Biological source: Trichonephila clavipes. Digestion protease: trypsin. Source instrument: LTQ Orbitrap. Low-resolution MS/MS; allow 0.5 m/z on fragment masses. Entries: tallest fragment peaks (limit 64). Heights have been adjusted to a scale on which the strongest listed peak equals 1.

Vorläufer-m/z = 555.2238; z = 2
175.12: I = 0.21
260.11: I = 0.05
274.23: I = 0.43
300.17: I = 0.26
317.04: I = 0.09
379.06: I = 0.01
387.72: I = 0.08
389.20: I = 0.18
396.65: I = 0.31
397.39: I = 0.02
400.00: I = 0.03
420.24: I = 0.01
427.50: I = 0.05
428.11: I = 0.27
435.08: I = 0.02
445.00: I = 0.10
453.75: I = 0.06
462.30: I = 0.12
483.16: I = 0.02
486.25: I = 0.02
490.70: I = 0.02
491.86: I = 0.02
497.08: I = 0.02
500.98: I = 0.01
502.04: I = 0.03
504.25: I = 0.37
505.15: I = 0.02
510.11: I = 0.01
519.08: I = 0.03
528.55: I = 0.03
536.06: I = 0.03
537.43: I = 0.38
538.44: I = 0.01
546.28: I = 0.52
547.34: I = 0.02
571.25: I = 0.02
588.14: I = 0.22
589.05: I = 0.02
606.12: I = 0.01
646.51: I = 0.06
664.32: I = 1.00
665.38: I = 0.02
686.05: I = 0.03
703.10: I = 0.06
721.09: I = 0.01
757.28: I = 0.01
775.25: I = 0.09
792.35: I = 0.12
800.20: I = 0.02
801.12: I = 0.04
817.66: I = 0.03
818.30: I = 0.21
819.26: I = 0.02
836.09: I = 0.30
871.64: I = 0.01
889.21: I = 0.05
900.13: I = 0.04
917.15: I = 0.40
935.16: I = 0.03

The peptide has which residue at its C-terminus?
That is arginine (R).

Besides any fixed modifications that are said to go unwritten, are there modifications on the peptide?
Yes, the following: carbamidomethylation on C5.

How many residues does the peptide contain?
A total of 9 residues.

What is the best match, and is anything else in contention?
1. EGMQC[+57.0215]DDVR (0.99)

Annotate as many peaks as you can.
mz,ion
175.12,y1
274.23,y2
389.20,y3
504.25,y4
664.32,y5
792.35,y6
396.65,y6++
462.30,y7++
486.25,y4-H2O
775.25,y6-NH3
387.72,y6-H2O++
300.17,b3-H2O
428.11,b4-H2O
588.14,b5-H2O
703.10,b6-H2O
818.30,b7-H2O
546.28,prec-H2O++
505.15,y4 isotope
589.05,b5-H2O isotope
665.38,y5 isotope